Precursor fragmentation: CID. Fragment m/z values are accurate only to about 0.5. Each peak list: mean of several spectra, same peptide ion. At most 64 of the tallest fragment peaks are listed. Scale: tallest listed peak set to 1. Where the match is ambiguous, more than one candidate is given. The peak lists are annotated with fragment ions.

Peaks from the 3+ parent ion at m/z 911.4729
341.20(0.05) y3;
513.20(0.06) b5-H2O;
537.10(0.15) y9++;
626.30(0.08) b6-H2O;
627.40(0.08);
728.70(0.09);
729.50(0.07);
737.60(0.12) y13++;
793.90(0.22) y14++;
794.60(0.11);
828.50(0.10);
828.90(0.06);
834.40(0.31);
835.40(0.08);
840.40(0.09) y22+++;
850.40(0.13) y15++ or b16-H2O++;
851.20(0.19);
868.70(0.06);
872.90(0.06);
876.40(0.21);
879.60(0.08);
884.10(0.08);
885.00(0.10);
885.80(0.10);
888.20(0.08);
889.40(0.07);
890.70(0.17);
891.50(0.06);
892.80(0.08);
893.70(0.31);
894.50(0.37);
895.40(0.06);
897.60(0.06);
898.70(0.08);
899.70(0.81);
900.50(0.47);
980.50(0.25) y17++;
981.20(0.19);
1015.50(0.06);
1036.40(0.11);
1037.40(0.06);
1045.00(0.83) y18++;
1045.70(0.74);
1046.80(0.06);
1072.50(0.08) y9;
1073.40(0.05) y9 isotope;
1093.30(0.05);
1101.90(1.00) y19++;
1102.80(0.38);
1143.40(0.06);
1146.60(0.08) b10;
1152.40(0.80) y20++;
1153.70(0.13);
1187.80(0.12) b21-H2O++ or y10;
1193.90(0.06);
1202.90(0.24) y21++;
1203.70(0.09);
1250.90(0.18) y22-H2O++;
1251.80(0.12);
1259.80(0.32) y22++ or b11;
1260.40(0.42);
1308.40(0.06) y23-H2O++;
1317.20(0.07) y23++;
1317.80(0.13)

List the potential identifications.
- VDNTTIEFLLLQASDGIHHWTPPK	99%

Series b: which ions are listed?
b10.

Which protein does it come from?
Bis(5'-nucleosyl)-tetraphosphatase [asymmetrical] (Nudt2, Q6PEC0), residues 19 to 42.

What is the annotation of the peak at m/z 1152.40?
The annotation at m/z 1152.40 is y20++, which stands for the last 20 residues (TIEFLLLQASDGIHHWTPPK), charge 2+.

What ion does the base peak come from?
The ion observed at m/z 1101.90 is y19++. It represents the last 19 residues (IEFLLLQASDGIHHWTPPK), charge 2+.